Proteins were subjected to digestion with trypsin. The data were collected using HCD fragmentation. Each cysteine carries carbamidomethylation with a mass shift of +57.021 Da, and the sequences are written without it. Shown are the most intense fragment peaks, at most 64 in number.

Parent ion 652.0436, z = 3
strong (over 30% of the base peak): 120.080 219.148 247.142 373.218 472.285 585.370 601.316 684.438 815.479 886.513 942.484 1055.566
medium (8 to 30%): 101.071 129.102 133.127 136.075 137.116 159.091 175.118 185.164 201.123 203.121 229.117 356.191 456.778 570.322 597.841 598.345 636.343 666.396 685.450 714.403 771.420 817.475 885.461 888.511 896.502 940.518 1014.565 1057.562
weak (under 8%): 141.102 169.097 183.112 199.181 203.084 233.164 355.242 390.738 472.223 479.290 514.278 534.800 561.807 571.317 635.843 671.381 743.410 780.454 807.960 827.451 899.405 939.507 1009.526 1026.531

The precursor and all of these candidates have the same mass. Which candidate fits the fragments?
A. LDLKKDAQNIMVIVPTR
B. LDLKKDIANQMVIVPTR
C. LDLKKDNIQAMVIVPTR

Choose C, LDLKKDNIQAMVIVPTR. Counting the matched b and y ions gives 9 for A, 10 for B and 13 for C.

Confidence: almost certain, 99%
Assigned peaks:
mz,ion
101.071,Q immonium
175.118,y(1)
201.123,a(2)
203.084,int AM
229.117,b(2)
356.191,y(3)-17
373.218,y(3)
472.285,y(4)
534.800,b(9)(2+)
561.807,b(10)-17(2+)
570.322,b(10)(2+)
585.370,y(5)
635.843,b(11)(2+)
684.438,y(6)
815.479,y(7)
827.451,b(7)
886.513,y(8)
1014.565,y(9)